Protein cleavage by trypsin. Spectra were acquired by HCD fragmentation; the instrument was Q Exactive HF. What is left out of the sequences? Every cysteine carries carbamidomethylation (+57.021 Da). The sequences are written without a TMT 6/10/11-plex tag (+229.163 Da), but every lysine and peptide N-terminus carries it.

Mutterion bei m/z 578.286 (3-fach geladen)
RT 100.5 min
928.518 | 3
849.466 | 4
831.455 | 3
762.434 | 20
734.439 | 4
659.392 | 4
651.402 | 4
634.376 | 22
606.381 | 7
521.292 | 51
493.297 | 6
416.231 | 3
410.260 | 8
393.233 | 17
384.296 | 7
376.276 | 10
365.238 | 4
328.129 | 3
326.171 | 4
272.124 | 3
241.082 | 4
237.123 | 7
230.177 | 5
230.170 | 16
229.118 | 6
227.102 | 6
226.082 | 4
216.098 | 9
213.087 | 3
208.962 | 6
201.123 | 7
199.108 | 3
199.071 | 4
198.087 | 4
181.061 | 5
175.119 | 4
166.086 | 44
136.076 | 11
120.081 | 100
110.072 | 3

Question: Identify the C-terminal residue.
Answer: F, phenylalanine.

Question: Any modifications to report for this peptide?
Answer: No, none.

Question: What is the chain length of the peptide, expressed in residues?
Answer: 12 residues long.

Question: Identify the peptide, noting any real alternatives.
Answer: YQLQSQENFEAF
Match probability: 0.99

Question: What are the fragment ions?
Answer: 120.08 [imm(F)]; 136.08 [imm(Y)]; 166.09 [y1]; 198.09 [internal-QS-H2O]; 216.10 [internal-QS]; 230.17 [cleaved tag]; 237.12 [y2]; 365.24 [a1]; 393.23 [b1]; 493.30 [a2]; 521.29 [b2]; 606.38 [a3]; 634.38 [b3]; 734.44 [a4]; 762.43 [b4]; 831.46 [b5-H2O]; 849.47 [b5]

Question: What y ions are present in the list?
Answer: y1 and y2.

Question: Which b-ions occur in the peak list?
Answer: b1, b2, b3, b4 and b5.

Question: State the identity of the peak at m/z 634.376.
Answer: The peak at m/z 634.376 is b3: the first 3 residues (YQL), charge 1+.

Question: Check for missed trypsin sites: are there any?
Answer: No, none.